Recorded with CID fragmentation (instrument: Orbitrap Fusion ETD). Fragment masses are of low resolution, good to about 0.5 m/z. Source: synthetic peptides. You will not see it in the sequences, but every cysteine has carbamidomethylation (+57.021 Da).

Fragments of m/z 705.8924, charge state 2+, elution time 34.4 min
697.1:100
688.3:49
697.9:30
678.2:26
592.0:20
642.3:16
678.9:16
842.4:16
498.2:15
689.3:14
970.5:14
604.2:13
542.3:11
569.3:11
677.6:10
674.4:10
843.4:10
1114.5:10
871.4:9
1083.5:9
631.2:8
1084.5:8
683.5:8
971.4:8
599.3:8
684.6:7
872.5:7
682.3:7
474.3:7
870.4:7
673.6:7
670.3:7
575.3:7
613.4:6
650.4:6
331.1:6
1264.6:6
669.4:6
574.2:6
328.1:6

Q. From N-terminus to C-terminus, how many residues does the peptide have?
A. Peptide length = 12 residues.

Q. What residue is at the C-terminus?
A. It is lysine (K).

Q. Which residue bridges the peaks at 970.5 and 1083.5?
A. The step is 113.0; leucine or isoleucine (L/I) has residue mass 113.1 and matches it.

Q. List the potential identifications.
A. EVVLQCIATIHK
Probability: 99%
Close rivals: none in contention

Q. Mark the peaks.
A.
b_3+	328.1
y_4+	498.2
y_9++	542.3
b_5+ or y_5+	569.3
y_10++	592.0
y_6+	682.3
precursor-H2O++	697.1
y_7+ or b_7+	842.4
y_8+	970.5
y_8+ 13C	971.4
y_9+	1083.5
b_11+	1264.6